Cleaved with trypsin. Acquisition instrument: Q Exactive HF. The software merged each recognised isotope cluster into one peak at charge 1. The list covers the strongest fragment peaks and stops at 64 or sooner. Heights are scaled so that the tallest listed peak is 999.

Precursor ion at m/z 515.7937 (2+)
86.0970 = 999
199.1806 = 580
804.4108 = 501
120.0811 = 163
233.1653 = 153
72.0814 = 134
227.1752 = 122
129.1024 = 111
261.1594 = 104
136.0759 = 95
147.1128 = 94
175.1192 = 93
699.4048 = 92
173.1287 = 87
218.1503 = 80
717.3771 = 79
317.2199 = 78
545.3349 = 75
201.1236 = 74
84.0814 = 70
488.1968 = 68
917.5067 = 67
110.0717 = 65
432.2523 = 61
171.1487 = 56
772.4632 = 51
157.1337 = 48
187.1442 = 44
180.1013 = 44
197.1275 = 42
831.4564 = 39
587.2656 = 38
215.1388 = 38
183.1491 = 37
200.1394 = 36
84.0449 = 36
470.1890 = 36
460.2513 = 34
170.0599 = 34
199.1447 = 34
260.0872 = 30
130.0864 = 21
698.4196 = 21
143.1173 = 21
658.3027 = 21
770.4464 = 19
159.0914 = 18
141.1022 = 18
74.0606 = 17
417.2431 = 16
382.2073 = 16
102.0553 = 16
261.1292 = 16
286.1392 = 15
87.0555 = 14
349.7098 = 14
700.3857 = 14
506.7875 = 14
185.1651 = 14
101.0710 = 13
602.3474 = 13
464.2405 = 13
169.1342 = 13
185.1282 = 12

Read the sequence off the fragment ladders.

The 2+ precursor at m/z 515.7937 corresponds to a neutral mass of 1029.573 Da.

The y ladder begins at 19.018 (water plus a proton) and is read from the C-terminus:
y1 147.1128: +128.0950 = K
y2 218.1503: +71.0375 = A
y3 317.2199: +99.0696 = V
y4 432.2523: +115.0324 = D
y5 545.3349: +113.0826 = L/I
y7 717.3771: +172.0422 = a gap (could be D + G, in either order)
y8 804.4108: +87.0337 = S
y9 917.5067: +113.0959 = L/I
Subtracting the last y ion from MH+: 113.07 = L/I

Reading, N- to C-terminus: LLS(172.0422 Da)LDVAK (unresolved stretches are given as masses). I and L are not distinguished.

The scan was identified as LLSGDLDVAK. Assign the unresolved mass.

Gap 172.0422 -> GD (172.048)
Whole peptide: calculated 1029.571 Da, measured 1029.573.

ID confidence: 0.99
What each peak is:
72.0814  Imm-V
84.0814  Imm-K-NH3
86.0970  Imm-L/I
129.1024  y1-H2O
130.0864  y1-NH3
147.1128  y1
199.1806  a2
200.1394  y2-H2O
201.1236  y2-NH3
218.1503  y2
227.1752  b2
260.0872  SGD internal
286.1392  GDL internal
317.2199  y3
432.2523  y4
506.7875  prec-H2O²⁺
545.3349  y5
717.3771  y7
804.4108  y8
917.5067  y9